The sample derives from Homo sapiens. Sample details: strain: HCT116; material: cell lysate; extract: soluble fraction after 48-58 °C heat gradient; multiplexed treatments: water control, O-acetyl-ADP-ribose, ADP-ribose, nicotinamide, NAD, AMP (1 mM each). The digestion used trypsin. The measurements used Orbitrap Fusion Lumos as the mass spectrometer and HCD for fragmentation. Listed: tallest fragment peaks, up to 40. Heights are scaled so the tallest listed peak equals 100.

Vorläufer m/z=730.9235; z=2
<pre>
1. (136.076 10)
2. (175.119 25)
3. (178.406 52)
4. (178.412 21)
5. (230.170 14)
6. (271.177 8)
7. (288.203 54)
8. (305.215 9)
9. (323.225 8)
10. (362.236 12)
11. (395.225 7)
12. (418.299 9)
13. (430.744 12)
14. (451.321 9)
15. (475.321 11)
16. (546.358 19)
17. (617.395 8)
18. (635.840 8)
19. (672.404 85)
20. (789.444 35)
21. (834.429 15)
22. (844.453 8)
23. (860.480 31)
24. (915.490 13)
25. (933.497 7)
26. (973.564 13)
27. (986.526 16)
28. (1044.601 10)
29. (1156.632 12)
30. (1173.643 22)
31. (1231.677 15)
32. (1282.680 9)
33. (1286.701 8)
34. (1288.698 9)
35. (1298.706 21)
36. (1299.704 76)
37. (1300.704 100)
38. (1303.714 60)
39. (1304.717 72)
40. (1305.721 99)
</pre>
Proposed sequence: [+304.2071]-GLAAGDAIAEIR
Certainty: 99%
Other possibilities: nothing close
Modified residues: a TMTpro tag on the N-terminus; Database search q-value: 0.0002; Protein's organism: Homo sapiens; Order not fixed by the main ion series: G5-D6
Peak annotations: 175.119 = y1; 288.203 = y2; 672.404 = y6; 844.453 = y8; 915.490 = y9; 986.526 = y10; 362.236 = b1; 475.321 = b2; 546.358 = b3; 617.395 = b4; 789.444 = b6; 860.480 = b7; 973.564 = b8; 1044.601 = b9; 1173.643 = b10; 271.177 = y2-NH3; 305.215 = intact tag